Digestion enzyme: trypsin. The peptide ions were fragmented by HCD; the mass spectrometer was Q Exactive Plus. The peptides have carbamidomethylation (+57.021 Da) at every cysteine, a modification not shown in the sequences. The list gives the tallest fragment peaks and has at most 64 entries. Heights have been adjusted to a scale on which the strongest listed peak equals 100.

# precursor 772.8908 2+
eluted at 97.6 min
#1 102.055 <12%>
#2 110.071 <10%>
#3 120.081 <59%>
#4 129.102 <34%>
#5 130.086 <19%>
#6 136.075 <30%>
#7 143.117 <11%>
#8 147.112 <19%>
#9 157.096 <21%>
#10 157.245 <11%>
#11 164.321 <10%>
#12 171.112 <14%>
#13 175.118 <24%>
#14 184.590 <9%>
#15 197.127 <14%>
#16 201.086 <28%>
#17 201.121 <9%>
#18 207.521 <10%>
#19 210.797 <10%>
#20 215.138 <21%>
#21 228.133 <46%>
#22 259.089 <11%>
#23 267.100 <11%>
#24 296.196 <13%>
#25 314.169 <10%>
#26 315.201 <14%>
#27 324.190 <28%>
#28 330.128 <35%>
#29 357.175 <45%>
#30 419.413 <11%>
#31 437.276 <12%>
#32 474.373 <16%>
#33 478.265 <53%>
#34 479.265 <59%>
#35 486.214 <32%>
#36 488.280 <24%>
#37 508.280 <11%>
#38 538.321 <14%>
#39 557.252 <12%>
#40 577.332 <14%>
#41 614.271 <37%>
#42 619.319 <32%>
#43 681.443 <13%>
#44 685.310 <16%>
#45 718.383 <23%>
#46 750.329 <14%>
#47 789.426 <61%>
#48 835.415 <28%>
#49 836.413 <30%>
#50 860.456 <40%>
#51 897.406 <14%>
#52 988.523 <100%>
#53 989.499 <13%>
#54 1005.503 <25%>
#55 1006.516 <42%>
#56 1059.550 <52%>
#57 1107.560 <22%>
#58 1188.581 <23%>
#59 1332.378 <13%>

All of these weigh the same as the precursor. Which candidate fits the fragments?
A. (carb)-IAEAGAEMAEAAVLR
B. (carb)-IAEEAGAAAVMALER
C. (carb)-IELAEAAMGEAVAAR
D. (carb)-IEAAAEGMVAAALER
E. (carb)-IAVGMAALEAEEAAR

Pick B, (carb)-IAEEAGAAAVMALER.

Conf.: highly likely
Interpreted peaks: 102.06 -> imm(E), 129.10 -> a1, 143.12 -> internal AV-CO, 157.10 -> b1, 171.11 -> internal AV, 175.12 -> y1, 201.09 -> internal AE, 228.13 -> b2, 259.09 -> internal EE, 314.17 -> internal ALE, 330.13 -> internal AEE, 357.18 -> b3, 486.21 -> b4, 488.28 -> y4, 557.25 -> b5, 614.27 -> b6, 619.32 -> y5, 685.31 -> b7, 718.38 -> y6, 789.43 -> y7, 860.46 -> y8, 988.52 -> y10, 1059.55 -> y11, 1188.58 -> y12